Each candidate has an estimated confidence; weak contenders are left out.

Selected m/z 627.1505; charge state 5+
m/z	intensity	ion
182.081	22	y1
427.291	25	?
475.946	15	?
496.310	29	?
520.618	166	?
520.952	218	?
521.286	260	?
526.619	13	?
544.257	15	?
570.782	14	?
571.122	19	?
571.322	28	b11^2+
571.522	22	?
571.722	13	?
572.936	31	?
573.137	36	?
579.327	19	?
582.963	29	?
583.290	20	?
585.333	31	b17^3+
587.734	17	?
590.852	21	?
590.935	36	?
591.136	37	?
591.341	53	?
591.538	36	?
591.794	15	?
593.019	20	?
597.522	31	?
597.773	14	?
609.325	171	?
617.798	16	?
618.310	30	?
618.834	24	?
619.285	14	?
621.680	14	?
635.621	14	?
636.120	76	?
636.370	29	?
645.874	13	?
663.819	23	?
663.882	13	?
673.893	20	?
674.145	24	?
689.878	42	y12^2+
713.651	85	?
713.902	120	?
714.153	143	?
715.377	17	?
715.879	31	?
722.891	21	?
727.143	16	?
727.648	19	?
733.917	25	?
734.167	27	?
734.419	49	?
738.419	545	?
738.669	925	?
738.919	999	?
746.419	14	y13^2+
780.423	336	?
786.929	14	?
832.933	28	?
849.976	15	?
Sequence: IIGDRQTGKTAIAVDTILNQKGKGVIC[Carbamidomethyl]VY (60%)

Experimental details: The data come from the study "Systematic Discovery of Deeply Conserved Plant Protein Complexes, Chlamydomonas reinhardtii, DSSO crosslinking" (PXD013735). The sample was taken from Chlamydomonas reinhardtii. Experimental condition: run type: fraction series; strain: UTEX 90; material: whole-cell native extract; treatment: DSSO crosslinking (0.5 mM, 1 hour); extract: size exclusion chromatography fraction of native extract; fraction: SEC fraction 14. Cleaved with chymotrypsin. Fragmentation: CID; instrument: Orbitrap Fusion Lumos.